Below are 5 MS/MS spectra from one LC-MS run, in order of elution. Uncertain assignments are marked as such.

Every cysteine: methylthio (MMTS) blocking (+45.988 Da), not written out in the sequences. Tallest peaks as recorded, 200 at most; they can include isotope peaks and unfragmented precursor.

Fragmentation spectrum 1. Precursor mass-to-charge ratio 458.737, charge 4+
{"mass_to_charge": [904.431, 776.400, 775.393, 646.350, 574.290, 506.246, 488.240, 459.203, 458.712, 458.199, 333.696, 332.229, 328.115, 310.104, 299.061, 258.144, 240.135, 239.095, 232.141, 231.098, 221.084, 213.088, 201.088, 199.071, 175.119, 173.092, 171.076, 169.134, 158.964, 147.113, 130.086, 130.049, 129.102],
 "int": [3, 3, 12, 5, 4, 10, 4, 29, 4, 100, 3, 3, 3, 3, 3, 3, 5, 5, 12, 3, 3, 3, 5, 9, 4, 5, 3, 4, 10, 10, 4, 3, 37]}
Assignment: KEEKPVQTEEKTEEK (tentative)
Fragment annotation: 129.10 is y(1)-H2O; 130.09 is y(1)-NH3; 147.11 is y(1); 240.14 is b(2)-H2O; 258.14 is b(2); 488.24 is y(4)-H2O; 506.25 is y(4)

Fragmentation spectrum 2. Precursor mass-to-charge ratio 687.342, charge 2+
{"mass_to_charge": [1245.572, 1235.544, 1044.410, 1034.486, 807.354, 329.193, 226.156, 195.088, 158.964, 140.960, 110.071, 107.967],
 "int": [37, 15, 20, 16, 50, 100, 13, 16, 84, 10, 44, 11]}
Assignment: KPNNLSSNENTR (good)
Order not shown by the fragments: N4-L5, S6-R12
Fragment annotation: 226.16 is b(2); 807.35 is y(7); 1034.49 is y(9); 1245.57 is y(11)

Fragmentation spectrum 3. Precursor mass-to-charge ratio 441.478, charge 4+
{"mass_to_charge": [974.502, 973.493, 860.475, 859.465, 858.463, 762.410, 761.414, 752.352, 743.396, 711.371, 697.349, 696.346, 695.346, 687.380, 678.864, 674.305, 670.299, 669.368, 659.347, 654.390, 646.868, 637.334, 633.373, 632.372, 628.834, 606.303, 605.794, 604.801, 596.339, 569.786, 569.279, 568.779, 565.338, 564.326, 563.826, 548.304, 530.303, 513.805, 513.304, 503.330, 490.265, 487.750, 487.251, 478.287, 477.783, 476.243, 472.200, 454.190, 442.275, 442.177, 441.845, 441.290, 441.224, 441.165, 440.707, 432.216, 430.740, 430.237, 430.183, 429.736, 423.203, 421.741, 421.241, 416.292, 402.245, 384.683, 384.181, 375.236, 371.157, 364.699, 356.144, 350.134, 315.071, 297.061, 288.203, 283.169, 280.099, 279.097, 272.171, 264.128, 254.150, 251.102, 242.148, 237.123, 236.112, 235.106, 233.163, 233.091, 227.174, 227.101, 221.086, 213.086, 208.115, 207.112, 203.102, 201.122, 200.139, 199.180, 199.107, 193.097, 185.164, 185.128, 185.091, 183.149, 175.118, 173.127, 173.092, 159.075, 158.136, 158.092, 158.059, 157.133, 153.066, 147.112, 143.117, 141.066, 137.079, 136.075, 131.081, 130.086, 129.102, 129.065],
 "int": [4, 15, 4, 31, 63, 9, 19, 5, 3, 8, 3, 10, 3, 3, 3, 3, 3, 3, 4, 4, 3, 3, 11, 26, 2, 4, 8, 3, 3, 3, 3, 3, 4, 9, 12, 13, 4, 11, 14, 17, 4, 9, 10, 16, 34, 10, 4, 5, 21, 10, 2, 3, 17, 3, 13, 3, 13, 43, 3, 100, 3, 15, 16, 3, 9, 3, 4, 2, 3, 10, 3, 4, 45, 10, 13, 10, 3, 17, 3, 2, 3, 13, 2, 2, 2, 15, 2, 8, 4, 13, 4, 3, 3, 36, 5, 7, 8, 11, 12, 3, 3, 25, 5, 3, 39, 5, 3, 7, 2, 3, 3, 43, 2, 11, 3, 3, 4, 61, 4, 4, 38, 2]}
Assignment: TGTETM[Oxidation]TALLYPHRR (firm)
Order not shown by the fragments: T1-G2, T3-M6, P12-R14
Fragment annotation: 131.08 is a(2); 136.08 is Imm-Y; 137.08 is Imm-Y+i; 141.07 is b(2)-H2O; 158.09 is y(1)-NH3; 159.08 is b(2); 175.12 is y(1); 283.17 is y(4)²⁺; 350.13 is internal TM[Oxidation]T; 364.70 is y(5)²⁺; 371.16 is b(4)-H2O; 421.24 is y(6)²⁺; 421.74 is y(6)²⁺+i; 472.20 is b(5)-H2O; 477.78 is y(7)²⁺; 478.29 is y(7)²⁺+i; 513.30 is y(8)²⁺; 513.81 is y(8)²⁺+i; 548.30 is y(4)-NH3; 563.83 is y(9)²⁺; 564.33 is y(9)²⁺+i; 628.83 is y(10)-NH3²⁺; 678.86 is y(11)-H2O²⁺; 711.37 is y(5)-NH3

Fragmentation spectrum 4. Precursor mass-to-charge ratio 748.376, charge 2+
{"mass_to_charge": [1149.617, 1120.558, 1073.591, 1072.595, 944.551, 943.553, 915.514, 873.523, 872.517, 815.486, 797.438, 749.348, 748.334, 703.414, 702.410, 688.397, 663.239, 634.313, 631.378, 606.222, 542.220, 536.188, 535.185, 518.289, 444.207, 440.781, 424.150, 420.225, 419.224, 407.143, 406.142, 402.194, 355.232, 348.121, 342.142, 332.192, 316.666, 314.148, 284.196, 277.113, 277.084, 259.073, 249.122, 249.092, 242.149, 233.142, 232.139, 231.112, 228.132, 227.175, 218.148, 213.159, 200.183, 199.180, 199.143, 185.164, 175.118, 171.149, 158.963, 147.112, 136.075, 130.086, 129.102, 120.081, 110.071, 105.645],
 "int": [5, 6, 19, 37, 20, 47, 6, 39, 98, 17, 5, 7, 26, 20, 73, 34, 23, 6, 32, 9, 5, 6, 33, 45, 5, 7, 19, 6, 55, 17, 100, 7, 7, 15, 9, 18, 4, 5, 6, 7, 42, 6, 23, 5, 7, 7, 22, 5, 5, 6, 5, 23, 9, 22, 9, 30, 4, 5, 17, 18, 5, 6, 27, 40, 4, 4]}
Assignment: EFM[Oxidation]EAGIAIVSNAK (firm)
Order not shown by the fragments: E1-F2
Fragment annotation: 120.08 is Imm-F; 129.10 is y(1)-H2O; 130.09 is y(1)-NH3; 147.11 is y(1); 185.16 is internal IV-CO; 213.16 is internal IV; 218.15 is y(2); 242.15 is internal AGI; 249.12 is a(2); 259.07 is internal M[Oxidation]E-H2O; 277.08 is internal M[Oxidation]E; 277.11 is b(2); 284.20 is internal AIV; 332.19 is y(3); 348.12 is internal M[Oxidation]EA; 355.23 is internal GIAI; 402.19 is y(4)-NH3; 406.14 is b(3)-H2O; 407.14 is b(3)-H2O+i; 419.22 is y(4); 420.23 is y(4)+i; 424.15 is b(3); 518.29 is y(5); 535.19 is b(4)-H2O; 536.19 is b(4)-H2O+i; 606.22 is b(5)-H2O; 631.38 is y(6); 663.24 is b(6)-H2O; 702.41 is y(7); 703.41 is y(7)+i; 815.49 is y(8); 872.52 is y(9); 873.52 is y(9)+i; 943.55 is y(10); 944.55 is y(10)+i; 1072.60 is y(11); 1073.59 is y(11)+i

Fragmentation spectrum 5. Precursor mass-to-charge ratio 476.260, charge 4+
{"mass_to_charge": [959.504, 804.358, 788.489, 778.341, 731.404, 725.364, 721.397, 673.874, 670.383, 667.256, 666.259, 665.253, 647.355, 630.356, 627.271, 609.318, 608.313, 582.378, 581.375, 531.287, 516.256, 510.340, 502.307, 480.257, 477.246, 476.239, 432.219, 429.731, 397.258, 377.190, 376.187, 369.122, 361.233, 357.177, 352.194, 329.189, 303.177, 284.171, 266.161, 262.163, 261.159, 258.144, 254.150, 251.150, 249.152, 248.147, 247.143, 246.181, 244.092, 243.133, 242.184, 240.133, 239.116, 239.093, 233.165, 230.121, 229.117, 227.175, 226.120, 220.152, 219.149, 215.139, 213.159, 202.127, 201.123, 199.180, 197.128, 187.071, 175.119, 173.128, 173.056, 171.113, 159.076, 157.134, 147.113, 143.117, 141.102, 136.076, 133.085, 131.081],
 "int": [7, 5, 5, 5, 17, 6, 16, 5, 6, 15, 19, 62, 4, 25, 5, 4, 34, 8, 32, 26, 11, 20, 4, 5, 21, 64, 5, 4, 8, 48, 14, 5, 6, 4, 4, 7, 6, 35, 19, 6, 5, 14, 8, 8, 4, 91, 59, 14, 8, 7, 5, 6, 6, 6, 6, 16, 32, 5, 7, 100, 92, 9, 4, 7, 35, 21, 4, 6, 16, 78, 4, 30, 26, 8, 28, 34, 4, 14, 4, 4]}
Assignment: VASLADKLDM[Oxidation]NFALIHK (good)
Order not shown by the fragments: V1-A2, L4-F12
Fragment annotation: 143.12 is a(2); 147.11 is y(1); 171.11 is b(2); 240.13 is b(3)-H2O; 258.14 is b(3); 266.16 is y(2)-H2O; 284.17 is y(2); 397.26 is y(3); 510.34 is y(4); 581.38 is y(5); 582.38 is y(5)+i

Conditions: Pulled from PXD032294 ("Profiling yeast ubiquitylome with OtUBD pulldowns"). Sample species: Saccharomyces cerevisiae. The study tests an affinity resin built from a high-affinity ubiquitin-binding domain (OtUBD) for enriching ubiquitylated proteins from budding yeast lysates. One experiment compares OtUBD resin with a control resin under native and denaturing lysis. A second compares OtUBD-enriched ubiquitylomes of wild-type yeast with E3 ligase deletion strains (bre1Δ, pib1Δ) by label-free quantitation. Experimental condition: material: whole cell lysate, affinity pulldown eluate; medium: YPD; time: mid-exponential phase. Peptides were generated by digestion with trypsin. MS instrument: Q Exactive.